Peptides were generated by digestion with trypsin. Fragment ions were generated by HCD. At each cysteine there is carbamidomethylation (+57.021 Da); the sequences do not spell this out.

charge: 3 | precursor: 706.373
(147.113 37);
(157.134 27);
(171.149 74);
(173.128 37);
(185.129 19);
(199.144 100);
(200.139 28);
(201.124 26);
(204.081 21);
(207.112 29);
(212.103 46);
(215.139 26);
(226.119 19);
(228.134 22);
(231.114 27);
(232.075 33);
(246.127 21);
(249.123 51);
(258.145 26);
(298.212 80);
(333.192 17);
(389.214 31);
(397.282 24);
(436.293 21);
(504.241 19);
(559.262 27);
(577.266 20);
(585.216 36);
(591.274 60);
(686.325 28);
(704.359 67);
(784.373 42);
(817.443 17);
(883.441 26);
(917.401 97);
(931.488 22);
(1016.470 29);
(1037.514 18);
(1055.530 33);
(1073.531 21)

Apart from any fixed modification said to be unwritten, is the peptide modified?
Modifications to report: none.

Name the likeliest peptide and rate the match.
EFSGRPQVATLNILSDNQK
How sure: confident, 99%

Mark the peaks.
147.113 y1, 249.123 a2, 258.145 y2-NH3, 389.214 y3, 504.241 y4, 559.262 b5-H2O, 577.266 b5, 591.274 y5, 704.359 y6, 784.373 b7-H2O, 817.443 y7, 883.441 b8-H2O, 931.488 y8, 1055.530 b10-H2O, 1073.531 b10
Apparently also in the isolation window: VVVVVPNEEDWK, charge 2, m/z 706.87; its peaks: 199.144 b2, 298.212 b3, 333.192 y2, 397.282 b4, 917.401 y7, 1016.470 y8